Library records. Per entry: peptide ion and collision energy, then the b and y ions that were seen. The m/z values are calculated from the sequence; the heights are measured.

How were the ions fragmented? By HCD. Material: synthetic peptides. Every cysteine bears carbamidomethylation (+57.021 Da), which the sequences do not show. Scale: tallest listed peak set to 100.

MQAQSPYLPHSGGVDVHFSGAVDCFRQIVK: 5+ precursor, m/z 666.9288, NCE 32
[147.113,38] y_1 / [244.166,3] y_4++ / [246.181,15] y_2 / [260.106,100] b_2 / [331.143,34] b_3 / [359.265,1] y_3 / [475.766,17] y_7++ / [487.324,1] y_4 / [533.279,3] y_8++ / [546.234,4] b_5 /
[555.284,30] y_14+++ / [577.277,4] b_10++ / [588.307,25] y_15+++ / [643.425,2] y_5 / [646.843,8] y_11++ / [690.359,24] y_12++ / [723.006,3] b_21+++ / [726.697,10] y_20+++ / [756.029,3] b_22+++ / [763.893,35] y_13++ /
[772.383,15] y_21+++ / [804.734,35] y_22+++ / [832.422,11] y_14++ / [842.429,5] y_23+++ / [881.956,10] y_15++ / [929.134,10] y_25+++ / [939.470,4] y_16++ / [950.524,7] y_7 / [958.145,5] y_26+++ / [1017.515,4] y_18++ /
[1024.510,4] y_28+++ / [1046.026,6] y_19++ / [1065.551,7] y_8 / [1089.542,17] y_20++ / [1133.539,4] b_22++ / [1164.619,4] y_9 / [1206.598,18] y_22++ / [1292.678,4] y_11 / [1379.710,7] y_12 / [1526.778,2] y_13

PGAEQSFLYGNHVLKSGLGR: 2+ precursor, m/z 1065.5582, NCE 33
[155.081,10] b_2 / [175.119,27] y_1 / [226.119,37] b_3 / [232.140,10] y_2 / [355.161,64] b_4 / [402.246,32] y_4 / [483.220,49] b_5 / [489.278,81] y_5 / [570.252,9] b_6 / [617.373,38] y_6 /
[717.320,23] b_7 / [730.457,56] y_7 / [829.525,41] y_8 / [830.404,12] b_8 / [888.481,11] y_16++ / [953.003,9] y_17++ / [966.584,27] y_9 / [1017.032,22] y_19++ / [1080.627,12] y_10 / [1137.649,100] y_11 /
[1300.712,87] y_12 / [1400.659,12] b_13 / [1413.796,46] y_13 / [1560.865,13] y_14 / [1647.897,22] y_15

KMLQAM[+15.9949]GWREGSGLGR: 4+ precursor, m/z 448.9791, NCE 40
[175.119,100] y_1 / [232.140,14] y_2 / [251.146,5] b_4++ / [345.224,7] y_3 / [373.227,8] b_3 / [402.246,13] y_4 / [416.225,3] y_8++ / [489.278,7] y_5 / [501.285,9] b_4 / [509.265,12] y_9++ /
[537.776,41] y_10++ / [546.299,14] y_6 / [572.323,9] b_5 / [611.293,4] y_11++ / [675.342,11] y_7 / [696.332,5] b_12++

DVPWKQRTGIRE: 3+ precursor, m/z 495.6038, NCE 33
[148.060,5] y_1 / [215.103,4] b_2 / [312.155,1] b_3 / [366.212,1] y_6++ / [430.241,4] y_7++ / [474.267,1] y_4 / [494.288,25] y_8++ / [575.315,2] y_5 / [587.328,42] y_9++ / [635.854,100] y_10++